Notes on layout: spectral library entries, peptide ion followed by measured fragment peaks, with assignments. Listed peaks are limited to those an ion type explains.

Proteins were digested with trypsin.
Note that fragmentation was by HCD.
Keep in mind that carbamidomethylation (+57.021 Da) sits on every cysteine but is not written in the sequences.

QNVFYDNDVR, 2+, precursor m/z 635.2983
136.076	100	imm. Y
175.119	46	y1
225.099	43	b2-H2O
226.083	30	b2-NH3
243.109	31	b2
274.187	87	y2
301.130	23	y5-NH3(2+)
325.152	32	b3-NH3
503.259	39	y4
618.280	56	y5
781.346	80	y6
928.412	96	y7
1027.492	33	y8
Confidence in the match: confident, 99%

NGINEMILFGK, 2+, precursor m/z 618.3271
129.103	61	y1-H2O
130.086	17	y1-NH3
143.118	59	int. GI-CO
144.077	40	a2
147.114	40	y1
171.113	47	int. GI
172.072	100	b2
186.123	14	y2-H2O
204.135	40	y2
216.099	19	int. NE-CO
244.093	19	int. NE
245.131	61	int. MI
268.127	16	b3-NH3
285.157	53	b3
351.204	47	y3
358.215	46	int. MIL
375.134	21	int. NEM
464.289	53	y4
488.217	26	int. INEM
951.506	76	y8
Confidence in the match: confident, 99%

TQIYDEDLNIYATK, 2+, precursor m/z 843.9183
200.140	16	int. LN-CO
202.119	5	a2
212.103	5	b2-H2O
228.134	12	int. LN
230.114	100	b2
248.160	6	y2
319.198	5	y3
343.200	17	b3
482.262	18	y4
595.347	5	y5
709.390	8	y6
822.482	7	y7
937.498	7	y8
1066.538	7	y9
1181.568	19	y10
1344.632	31	y11
1457.723	16	y12
Confidence in the match: confident, 99%

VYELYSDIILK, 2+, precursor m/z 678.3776
147.113	13	y1
199.181	6	int. II-CO
215.140	8	int. EL-CO
227.177	8	int. II
235.145	100	a2
243.135	5	int. EL
260.198	13	y2
263.140	52	b2
265.119	10	int. YE-CO
293.114	21	int. YE
316.153	6	int. SDI
366.131	7	int. YSD
373.283	9	y3
392.183	23	b3
406.198	5	int. YEL
429.236	7	int. SDII
479.217	14	int. LYSD
486.365	11	y4
601.394	5	y5
688.426	23	y6
851.486	37	y7
964.573	30	y8
1075.600	6	y9-H2O
1093.611	34	y9
Confidence in the match: confident, 99%